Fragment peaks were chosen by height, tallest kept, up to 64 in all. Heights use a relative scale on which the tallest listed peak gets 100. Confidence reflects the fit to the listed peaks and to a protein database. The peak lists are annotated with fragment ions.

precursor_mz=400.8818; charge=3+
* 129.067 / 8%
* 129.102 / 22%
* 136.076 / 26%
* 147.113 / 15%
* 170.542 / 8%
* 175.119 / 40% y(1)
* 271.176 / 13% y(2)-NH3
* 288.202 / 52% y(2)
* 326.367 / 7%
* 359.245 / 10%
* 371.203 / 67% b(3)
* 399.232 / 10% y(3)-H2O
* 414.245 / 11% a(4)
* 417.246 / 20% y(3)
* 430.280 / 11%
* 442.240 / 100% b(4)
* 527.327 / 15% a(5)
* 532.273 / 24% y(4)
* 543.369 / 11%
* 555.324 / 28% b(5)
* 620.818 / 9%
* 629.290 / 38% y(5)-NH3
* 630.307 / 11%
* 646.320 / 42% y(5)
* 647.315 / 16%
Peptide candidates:
* RVDALNDEIR: 99%
Modified residues: none
Elemental formula: C49H85N17O18
Bond coverage: 7 of 9
Protein: Structural maintenance of chromosomes protein 3 (Smc3, Q9CW03)
Residues: 796-805
Species: Mus musculus

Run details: The sample material stems from Mus musculus. Digestion: trypsin. The instrument in this experiment was Orbitrap Exploris 480; ions were fragmented by HCD.